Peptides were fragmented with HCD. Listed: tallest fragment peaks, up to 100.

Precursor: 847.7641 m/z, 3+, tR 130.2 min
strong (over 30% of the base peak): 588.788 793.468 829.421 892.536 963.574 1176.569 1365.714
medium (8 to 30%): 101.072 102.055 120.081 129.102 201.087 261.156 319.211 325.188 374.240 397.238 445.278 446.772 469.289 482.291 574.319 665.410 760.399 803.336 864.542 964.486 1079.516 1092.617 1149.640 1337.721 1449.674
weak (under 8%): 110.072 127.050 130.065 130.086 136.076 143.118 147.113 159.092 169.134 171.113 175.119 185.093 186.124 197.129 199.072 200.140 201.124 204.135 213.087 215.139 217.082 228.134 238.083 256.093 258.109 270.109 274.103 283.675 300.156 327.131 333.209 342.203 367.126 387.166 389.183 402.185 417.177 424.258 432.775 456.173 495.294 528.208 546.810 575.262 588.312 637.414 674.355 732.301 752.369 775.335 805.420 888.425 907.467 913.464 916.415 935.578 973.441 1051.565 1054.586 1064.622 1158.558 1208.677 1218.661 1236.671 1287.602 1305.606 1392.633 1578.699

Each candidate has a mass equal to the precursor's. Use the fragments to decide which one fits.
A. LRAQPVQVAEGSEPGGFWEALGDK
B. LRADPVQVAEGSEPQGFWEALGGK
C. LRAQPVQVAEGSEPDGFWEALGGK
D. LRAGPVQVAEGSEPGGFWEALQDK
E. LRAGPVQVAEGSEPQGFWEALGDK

LRAQPVQVAEGSEPDGFWEALGGK (C). Counting the matched b and y ions gives 24 for A, 9 for B, 31 for C, 5 for D and 5 for E.

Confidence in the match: high
Annotation: 101.072 = imm Q; 102.055 = imm E; 120.081 = imm F; 129.102 = y1-18; 130.086 = y1-17; 143.118 = int(VA-28); 147.113 = y1; 159.092 = imm W; 169.134 = int(PV-28); 171.113 = int(VA); 185.093 = int(PD-28); 186.124 = y2-18; 197.129 = int(PV); 199.072 = int(SE-18); 200.140 = int(VQ-28); 201.087 = int(AE); 204.135 = y2; 213.087 = int(PD); 217.082 = int(SE); 228.134 = int(VQ); 256.093 = int(EGS-18); 258.109 = int(AEG); 261.156 = y3; 270.109 = int(PDG); 274.103 = int(EGS); 283.675 = b5^2; 300.156 = int(VAE); 325.188 = int(QPV); 333.209 = b6^2; 374.240 = y4; 387.166 = int(WEA); 397.238 = b7^2; 417.177 = int(PDGF); 424.258 = int(PVQV); 445.278 = y5; 446.772 = b8^2; 469.289 = b4; 482.291 = b9^2; 495.294 = int(PVQVA); 546.810 = b10^2; 574.319 = y6; 588.788 = y11^2; 637.414 = a6; 665.410 = b6; 674.355 = b13-18^2; 732.301 = int(PDGFWE); 760.399 = y7; 793.468 = b7; 864.542 = a8; 892.536 = b8; 907.467 = y8; 935.578 = a9; 963.574 = b9; 964.486 = y9; 1064.622 = a10; 1079.516 = y10; 1092.617 = b10; 1149.640 = b11; 1158.558 = y11-18; 1176.569 = y11; 1208.677 = a12; 1218.661 = b12-18; 1236.671 = b12; 1287.602 = y12-18; 1305.606 = y12; 1337.721 = a13; 1365.714 = b13; 1392.633 = y13; 1449.674 = y14; 1578.699 = y15